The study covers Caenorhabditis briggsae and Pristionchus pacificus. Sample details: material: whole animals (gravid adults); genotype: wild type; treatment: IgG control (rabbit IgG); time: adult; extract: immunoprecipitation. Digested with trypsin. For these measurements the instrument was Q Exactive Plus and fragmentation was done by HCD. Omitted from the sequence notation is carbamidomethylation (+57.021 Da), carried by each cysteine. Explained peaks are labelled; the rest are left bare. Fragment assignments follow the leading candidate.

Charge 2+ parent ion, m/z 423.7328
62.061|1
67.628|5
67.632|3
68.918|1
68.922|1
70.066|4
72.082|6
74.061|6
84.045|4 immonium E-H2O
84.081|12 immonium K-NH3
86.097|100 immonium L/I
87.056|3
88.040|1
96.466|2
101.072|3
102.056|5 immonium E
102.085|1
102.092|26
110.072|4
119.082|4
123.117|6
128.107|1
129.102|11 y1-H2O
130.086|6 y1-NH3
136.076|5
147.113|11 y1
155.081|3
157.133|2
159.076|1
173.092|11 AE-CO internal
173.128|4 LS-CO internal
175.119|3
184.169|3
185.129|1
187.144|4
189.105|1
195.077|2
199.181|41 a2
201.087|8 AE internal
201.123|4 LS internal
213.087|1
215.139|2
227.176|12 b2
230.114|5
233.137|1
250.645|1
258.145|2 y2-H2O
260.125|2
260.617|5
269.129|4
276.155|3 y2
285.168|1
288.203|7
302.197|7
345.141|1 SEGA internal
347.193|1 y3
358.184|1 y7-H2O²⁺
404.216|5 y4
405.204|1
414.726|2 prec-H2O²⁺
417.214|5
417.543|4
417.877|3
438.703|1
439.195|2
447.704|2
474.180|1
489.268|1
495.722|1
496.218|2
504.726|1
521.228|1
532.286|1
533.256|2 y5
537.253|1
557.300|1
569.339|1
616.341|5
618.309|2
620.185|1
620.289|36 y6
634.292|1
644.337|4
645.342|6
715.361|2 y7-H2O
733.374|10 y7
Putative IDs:
1. LLSEGAEK - 99%
Modifications: none; Formula: C36H63N9O14; Precursor mass error: +1.9 ppm; Matched intensity: 61%; Cleavages seen: 7 of 7; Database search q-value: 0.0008; Precursor neutral mass: 845.451 Da; Residues the ladder does not order: none